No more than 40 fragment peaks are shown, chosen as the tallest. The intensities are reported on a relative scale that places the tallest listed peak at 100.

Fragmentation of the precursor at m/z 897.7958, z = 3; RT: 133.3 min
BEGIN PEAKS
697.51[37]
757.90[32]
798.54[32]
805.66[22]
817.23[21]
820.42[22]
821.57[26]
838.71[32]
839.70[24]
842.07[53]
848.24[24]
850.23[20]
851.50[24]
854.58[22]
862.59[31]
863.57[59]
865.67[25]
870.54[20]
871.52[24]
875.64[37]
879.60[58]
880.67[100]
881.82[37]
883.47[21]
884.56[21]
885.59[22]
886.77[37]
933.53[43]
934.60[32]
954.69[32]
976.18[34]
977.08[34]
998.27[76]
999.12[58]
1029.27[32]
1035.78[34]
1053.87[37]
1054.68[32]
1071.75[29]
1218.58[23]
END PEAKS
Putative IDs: {"GLNWLISLYENGIN(+0.98)GILADEMGLGK": "55%", "GLNWLISLYEN(+0.98)GINGILADEMGLGK": "5%", "other": "40%"}
Neutral mass: 2690.366 Da
Ion assignments for the leading candidate:
998.27 y19++
933.53 y9
697.51 b6
934.60 y9 iso1
954.69 y18++
1218.58 y12
820.42 y8

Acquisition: The sample was sourced from Homo sapiens. Sample conditions: extract: on-bead tryptic digest of immunoprecipitate; method: Orbitrap Fusion Lumos, 50 cm C18 column. The enzyme used for digestion was trypsin. Fragmented by CID. Fragment masses are of low resolution, good to about 0.5 m/z.